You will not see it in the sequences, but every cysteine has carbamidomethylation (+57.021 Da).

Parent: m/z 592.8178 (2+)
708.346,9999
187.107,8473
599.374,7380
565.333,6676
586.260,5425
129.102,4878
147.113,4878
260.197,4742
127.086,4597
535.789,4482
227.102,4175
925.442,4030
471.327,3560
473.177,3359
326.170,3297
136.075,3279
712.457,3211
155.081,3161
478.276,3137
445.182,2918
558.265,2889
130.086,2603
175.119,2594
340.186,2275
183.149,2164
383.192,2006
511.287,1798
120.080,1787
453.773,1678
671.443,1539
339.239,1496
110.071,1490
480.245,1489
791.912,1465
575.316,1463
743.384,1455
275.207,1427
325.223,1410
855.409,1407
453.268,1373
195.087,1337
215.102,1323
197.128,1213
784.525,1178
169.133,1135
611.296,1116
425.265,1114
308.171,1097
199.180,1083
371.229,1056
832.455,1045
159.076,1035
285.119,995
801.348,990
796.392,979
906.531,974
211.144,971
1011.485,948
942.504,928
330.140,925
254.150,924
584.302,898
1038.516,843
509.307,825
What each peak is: [(147.11, "y1"), (260.20, "y2"), (599.37, "y5"), (712.46, "y6"), (425.27, "y7^2"), (906.53, "y8"), (453.77, "y8^2"), (511.29, "y9^2"), (473.18, "b4"), (586.26, "b5"), (796.39, "b7"), (925.44, "b8"), (1038.52, "b9"), (129.10, "y1-H2O"), (130.09, "y1-NH3"), (371.23, "y3-H2O"), (445.18, "a4"), (558.27, "a5"), (584.30, "precursor-NH3^2"), (308.17, "internal GHL"), (340.19, "internal PIE"), (453.27, "internal LPIE"), (110.07, "immonium H"), (136.08, "immonium Y")]
Peptide: YDGHLPIEIK [0.99]
PTMs: none
Formula: C55H85N13O16
Error: -2.3 ppm
Share of listed intensity explained: 42%
Backbone bonds with an ion: 8 of 9
Residues whose order the peaks leave open: P6-I7

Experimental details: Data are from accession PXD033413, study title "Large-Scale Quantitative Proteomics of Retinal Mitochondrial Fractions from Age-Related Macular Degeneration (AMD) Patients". The sample analysed here came from Homo sapiens. Experimental condition: material: retinal pigment epithelium, organelle-enriched fraction; clinical group: no AMD (Minnesota Grading System stage 1). Protease: trypsin. Measurements were performed with Orbitrap Fusion Lumos as the instrument.